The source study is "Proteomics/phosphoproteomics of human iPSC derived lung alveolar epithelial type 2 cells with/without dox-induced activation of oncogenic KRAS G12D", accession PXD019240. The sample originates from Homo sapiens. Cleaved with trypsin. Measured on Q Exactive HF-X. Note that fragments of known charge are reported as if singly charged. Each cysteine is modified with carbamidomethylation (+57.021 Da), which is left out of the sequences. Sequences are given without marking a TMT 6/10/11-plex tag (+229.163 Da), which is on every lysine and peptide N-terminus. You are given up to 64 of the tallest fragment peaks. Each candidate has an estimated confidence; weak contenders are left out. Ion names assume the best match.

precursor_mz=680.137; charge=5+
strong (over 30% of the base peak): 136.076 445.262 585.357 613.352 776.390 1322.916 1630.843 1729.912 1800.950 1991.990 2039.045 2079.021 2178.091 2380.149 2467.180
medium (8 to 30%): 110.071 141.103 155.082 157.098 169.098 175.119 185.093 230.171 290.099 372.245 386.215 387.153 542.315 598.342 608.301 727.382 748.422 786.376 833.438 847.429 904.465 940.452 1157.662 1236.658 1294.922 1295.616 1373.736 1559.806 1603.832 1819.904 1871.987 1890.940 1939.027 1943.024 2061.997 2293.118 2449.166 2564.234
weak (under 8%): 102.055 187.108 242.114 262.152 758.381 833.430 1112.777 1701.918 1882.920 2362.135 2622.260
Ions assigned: 2079.021 (y16), 613.352 (b5), 136.076 (immonium Y), 445.262 (b3), 2467.180 (y20), 2178.091 (y17), 585.357 (a5), 2380.149 (y19), 1991.990 (y15), 833.438 (b7), 1890.940 (y14), 230.171 (cleaved tag), 2293.118 (y18), 175.119 (y1), 1819.904 (y13), 2564.234 (y21), 2061.997 (y16-NH3), 386.215 (y3), 1603.832 (y11), 542.315 (b4), 387.153 (internal PSSD), 2449.166 (y20-H2O), 155.082 (internal GP), 157.098 (internal PS-CO), 169.098 (internal PA), 141.103 (internal PA-CO), 185.093 (internal PS), 290.099 (internal SSD), 1157.662 (y7), 1373.736 (y9), 187.108 (internal VS), 242.114 (internal GPS), 2362.135 (y19-H2O), 102.055 (immonium E)
Possible sequences:
1) TGGPAYGPSSDVSTASETESEKREEPNR - 99%
Mods: only the fixed ones | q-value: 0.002